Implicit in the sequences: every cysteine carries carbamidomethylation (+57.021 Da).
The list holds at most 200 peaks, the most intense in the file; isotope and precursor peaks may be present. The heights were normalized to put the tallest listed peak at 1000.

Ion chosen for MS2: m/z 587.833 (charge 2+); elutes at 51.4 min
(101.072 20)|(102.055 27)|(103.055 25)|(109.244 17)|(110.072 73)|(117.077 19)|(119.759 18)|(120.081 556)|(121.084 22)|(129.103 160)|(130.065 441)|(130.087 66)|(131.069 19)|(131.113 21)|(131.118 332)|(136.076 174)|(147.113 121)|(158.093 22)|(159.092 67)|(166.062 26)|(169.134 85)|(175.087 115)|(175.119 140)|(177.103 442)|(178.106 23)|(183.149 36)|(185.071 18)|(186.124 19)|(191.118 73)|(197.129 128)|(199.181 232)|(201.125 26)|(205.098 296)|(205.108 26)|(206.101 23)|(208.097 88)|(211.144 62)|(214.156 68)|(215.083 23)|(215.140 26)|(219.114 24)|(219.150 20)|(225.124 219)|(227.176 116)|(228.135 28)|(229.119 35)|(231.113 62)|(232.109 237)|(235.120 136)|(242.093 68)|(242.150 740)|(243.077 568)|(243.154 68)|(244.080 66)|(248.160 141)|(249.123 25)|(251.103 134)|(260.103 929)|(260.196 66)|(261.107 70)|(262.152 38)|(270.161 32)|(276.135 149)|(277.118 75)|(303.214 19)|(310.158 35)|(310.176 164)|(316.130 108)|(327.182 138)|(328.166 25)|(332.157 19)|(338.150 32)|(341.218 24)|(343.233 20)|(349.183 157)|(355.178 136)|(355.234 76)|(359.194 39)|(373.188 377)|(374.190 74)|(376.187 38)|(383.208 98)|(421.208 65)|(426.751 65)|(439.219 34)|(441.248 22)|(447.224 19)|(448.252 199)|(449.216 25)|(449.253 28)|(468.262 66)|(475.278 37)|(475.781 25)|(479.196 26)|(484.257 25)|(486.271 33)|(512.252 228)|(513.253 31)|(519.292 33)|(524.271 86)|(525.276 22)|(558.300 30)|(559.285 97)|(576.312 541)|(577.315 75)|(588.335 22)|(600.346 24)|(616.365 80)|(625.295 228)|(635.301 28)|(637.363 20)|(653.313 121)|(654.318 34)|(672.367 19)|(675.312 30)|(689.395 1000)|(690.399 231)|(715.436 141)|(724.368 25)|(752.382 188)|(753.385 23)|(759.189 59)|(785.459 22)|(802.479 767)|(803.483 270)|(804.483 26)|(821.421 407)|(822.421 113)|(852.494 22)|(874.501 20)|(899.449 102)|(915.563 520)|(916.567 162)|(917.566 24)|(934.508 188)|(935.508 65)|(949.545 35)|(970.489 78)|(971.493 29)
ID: GW(ox)LLLQVSSR, 0.75
Precursor neutral mass: 1173.651 Da
Peak annotations: 689.40: y6 | 260.10: b2 | 802.48: y7 | 576.31: y5 | 915.56: y8 | 373.19: b3 | 803.48: y7 13C | 232.11: a2 | 690.40: y6 13C | 448.25: y4 | 916.57: y8 13C | 349.18: y3 | 175.12: y1 | 355.18: b3-H2O | 559.29: y5-NH3 | 355.23: LLQ internal | 577.32: y5 13C | 374.19: b3 13C | 261.11: b2 13C | 242.09: b2-H2O | 159.09: W immonium | 468.26: b4-H2O | 262.15: y2 | 486.27: b4 | 558.30: y5-H2O | 449.25: y4 13C | 804.48: y7 13C2 | 341.22: LQV internal | 917.57: y8 13C2 | 158.09: y1-NH3 | 785.46: y7-NH3 | 101.07: Q immonium | 672.37: y6-NH3 | 332.16: y3-NH3

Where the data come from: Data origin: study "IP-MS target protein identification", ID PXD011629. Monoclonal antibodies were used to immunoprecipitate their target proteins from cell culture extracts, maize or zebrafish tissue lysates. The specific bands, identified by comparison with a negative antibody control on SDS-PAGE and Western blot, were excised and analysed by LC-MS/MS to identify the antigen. Experimental condition: material: SDS-PAGE gel band of immunoprecipitate; treatment: immunoprecipitation with monoclonal antibody; extract: antibody pull-down, in-gel digest. Digestion: trypsin. Dissociation method: HCD.